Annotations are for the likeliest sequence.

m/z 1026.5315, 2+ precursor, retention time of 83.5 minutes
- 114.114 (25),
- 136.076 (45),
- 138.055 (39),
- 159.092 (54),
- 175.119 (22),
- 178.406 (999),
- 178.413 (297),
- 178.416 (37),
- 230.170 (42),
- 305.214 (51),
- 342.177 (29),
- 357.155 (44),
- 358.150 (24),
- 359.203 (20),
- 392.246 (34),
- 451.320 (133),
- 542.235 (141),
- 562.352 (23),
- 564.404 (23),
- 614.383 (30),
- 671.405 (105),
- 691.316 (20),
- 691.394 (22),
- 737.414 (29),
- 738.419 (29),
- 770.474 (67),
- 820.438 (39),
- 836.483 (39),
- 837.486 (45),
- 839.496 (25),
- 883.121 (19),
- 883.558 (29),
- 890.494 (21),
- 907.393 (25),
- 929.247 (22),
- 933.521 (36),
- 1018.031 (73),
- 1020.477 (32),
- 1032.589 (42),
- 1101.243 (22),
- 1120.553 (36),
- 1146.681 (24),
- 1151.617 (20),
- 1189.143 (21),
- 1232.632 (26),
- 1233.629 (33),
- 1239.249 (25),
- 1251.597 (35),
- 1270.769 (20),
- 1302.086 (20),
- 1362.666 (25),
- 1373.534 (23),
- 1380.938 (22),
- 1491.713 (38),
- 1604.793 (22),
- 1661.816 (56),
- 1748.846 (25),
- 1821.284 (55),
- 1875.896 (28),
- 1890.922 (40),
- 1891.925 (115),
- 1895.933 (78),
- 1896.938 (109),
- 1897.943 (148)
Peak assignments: 175.12 (y1), 359.20 (y3), 691.32 (y6), 907.39 (y8), 1020.48 (y9), 1232.63 (y11), 392.25 (b1), 562.35 (b3), 691.39 (b4), 820.44 (b5), 933.52 (b6), 1032.59 (b7), 342.18 (y3-NH3), 305.21 (intact tag), 1233.63 (y11 13C)
Best candidate: [+304.2071]-SGLEELVLSEMNSPSR
Confidence: 0.90
Calculated monoisotopic mass: 2051.0530 Da
Error: -2.2 ppm
Explained intensity: 12%
Cleavages seen: 10 of 15
From protein: GRIP1-associated protein 1 (GRIPAP1, Q4V328)
Protein positions: 643-658
Taxon: Homo sapiens
Neutral mass: 2051.048 Da

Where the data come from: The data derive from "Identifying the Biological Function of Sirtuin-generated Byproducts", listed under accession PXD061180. Sample species: Homo sapiens. The sample: strain: HCT116; material: cell lysate; extract: soluble fraction after 48-58 °C heat gradient; multiplexed treatments: water control, O-acetyl-ADP-ribose, ADP-ribose, nicotinamide, NAD, AMP (1 mM each). Protease used: trypsin. For these measurements the instrument was Orbitrap Fusion Lumos and fragmentation was done by HCD.